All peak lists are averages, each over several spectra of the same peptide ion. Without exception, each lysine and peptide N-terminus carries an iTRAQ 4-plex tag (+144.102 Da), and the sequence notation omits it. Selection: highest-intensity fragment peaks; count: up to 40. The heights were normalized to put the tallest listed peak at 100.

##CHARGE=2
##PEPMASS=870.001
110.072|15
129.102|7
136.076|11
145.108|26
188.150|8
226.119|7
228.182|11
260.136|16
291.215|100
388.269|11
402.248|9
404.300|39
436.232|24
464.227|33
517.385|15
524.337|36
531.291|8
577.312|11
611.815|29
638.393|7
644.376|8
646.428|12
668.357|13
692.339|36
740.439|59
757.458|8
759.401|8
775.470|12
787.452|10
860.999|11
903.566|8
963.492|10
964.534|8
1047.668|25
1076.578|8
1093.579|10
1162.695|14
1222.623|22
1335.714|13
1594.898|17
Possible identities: {"DGFIDKEEIIK": "99%"}
Mods: only the fixed ones | Share of listed intensity explained: 82% | Source protein: Endoplasmic reticulum-resident calcium binding protein (ERC, Q8IIR7)
Annotated peaks: cleaved tag (145.108) | b1 (260.136) | y1 (291.215) | int KE (402.248) | y2 (404.300) | a3 (436.232) | b3 (464.227) | y3 (517.385) | y6^2+ (524.337) | int KEE (531.291) | b4 (577.312) | b8^2+ (611.815) | y8^2+ (638.393) | int KEEI (644.376) | y4 (646.428) | b9^2+ (668.357) | b5 (692.339) | y10^2+ (740.439) | y5-H2O (757.458) | y5 (775.470) | precursor-H2O^2+ (860.999) | b6 (964.534) | y6 (1047.668) | b7 (1093.579) | y7 (1162.695) | b8 (1222.623) | b9 (1335.714)

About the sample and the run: The analysed material came from Plasmodium falciparum. Fragmentation method: HCD.